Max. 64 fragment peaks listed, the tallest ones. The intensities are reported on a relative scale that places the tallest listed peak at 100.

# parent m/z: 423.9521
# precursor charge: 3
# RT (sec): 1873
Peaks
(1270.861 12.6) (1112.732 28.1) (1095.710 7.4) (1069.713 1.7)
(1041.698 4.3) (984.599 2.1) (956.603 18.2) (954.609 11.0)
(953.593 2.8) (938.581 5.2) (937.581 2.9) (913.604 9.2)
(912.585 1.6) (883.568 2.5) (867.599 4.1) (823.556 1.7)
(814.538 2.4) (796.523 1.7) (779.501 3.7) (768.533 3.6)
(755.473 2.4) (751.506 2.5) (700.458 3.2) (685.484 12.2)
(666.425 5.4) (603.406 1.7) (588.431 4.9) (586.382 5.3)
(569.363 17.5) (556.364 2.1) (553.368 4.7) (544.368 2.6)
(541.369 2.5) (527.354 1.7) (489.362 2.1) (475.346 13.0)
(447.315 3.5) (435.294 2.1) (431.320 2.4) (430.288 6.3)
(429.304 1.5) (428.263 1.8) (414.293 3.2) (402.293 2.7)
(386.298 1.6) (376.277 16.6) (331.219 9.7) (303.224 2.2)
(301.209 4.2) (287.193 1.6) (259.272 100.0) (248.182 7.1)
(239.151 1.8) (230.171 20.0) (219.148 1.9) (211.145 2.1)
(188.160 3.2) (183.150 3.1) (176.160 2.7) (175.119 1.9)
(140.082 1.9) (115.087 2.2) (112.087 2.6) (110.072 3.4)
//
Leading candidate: [TMT6plex]-AIRPNLK[TMT6plex]
How sure: 0.90
Calculated mass: 1268.8334 Da; Precursor mass error: +0.8 ppm; Explained intensity: 15%; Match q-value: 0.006; Observed mass: 1268.834 Da
Ion assignments: y1 +K[TMT6plex] 376.277, y2 +L 489.362, y3 +N 603.406, y4 +P 700.458, b1 +[TMT6plex]-A 301.209, b2 +I 414.293, y3-17 586.382, b3-17 553.368, a2 386.298, R-17 immonium 112.087, tag ion 230.171

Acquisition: Derived from Bacillus subtilis PY79. Sample conditions: strain: PY79; material: mature spores; extract: high pH reversed-phase peptide fraction; fraction: 8. Protease for the digest: trypsin. The peptides were measured on Orbitrap Fusion.